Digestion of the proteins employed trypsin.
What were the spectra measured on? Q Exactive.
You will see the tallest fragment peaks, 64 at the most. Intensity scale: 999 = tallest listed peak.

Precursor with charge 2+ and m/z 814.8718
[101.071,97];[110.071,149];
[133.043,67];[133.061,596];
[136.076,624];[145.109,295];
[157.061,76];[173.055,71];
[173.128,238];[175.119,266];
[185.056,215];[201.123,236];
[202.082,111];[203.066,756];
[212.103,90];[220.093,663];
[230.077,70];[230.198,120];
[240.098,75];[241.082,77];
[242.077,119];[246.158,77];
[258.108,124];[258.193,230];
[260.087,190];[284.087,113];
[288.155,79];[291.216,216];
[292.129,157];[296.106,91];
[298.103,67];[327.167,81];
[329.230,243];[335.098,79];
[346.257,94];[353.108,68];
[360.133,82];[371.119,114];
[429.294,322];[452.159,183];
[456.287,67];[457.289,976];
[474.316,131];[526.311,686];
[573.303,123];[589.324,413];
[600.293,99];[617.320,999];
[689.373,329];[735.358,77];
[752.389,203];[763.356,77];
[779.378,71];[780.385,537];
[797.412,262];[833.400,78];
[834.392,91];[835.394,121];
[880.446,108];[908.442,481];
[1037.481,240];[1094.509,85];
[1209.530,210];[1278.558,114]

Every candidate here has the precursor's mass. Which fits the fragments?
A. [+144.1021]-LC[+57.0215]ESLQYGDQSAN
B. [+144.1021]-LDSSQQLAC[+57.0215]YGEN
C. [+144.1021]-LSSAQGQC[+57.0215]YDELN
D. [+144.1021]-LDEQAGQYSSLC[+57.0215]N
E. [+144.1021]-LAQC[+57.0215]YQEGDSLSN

Answer: E
Matched b and y ions: 2 for A, 2 for B, 2 for C, 2 for D and 11 for E.

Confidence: 0.99
Fragment assignments:
Q immonium 101.071
C(cam) immonium 133.043
y1 133.061
Y immonium 136.076
cleaved tag 145.109
internal GD 173.055
internal SL-CO 173.128
internal SL 201.123
y2-H2O 202.082
y2-NH3 203.066
y2 220.093
a1 230.198
internal QE-H2O 240.098
internal GDS-H2O 242.077
internal QE 258.108
b1 258.193
internal GDS 260.087
internal SLS 288.155
internal YQ 292.129
b2 329.230
internal AQC[+57.0215] 360.133
a3 429.294
internal QC[+57.0215]Y 452.159
b3 457.289
a4 589.324
b4-NH3 600.293
b4 617.320
a5 752.389
b5-NH3 763.356
b5 780.385
a6 880.446
b6 908.442
b7 1037.481
b8 1094.509
b9 1209.530
b10-H2O 1278.558